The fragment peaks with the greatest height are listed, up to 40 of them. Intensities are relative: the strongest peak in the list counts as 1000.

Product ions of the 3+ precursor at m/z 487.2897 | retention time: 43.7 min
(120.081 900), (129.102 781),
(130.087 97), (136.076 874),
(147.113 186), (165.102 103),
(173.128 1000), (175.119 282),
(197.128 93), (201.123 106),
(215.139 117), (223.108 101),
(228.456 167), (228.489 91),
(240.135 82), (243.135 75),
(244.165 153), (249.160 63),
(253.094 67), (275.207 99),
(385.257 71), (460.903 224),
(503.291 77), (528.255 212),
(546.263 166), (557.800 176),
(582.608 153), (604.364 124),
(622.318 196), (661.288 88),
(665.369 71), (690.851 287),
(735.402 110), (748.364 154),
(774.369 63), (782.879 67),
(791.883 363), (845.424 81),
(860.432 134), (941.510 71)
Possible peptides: {"IKELLQMSLEKK": "90%"}
PTMs: none
Elemental formula: C65H118N16O19S
Calculated monoisotopic mass: 1458.8480 Da
Mass error: -0.5 ppm
Bond coverage: 4 of 11
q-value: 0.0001
Order not fixed by the main ion series: I1-Q6, S8-E10
Peaks accounted for: y(1)-H2O = 129.102 | y(1)-NH3 = 130.087 | y(1) = 147.113 | y(2) = 275.207 | y(5) = 604.364 | y(11)-NH3²⁺ = 665.369 | y(6) = 735.402

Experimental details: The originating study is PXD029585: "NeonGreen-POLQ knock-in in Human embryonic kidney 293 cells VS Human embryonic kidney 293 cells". Organism(s): Homo sapiens. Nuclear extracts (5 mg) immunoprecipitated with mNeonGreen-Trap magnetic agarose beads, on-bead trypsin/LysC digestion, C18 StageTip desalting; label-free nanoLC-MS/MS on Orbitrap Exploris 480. Peptides were produced with trypsin as the protease. Precursors were fragmented using HCD; instrument: Orbitrap Exploris 480.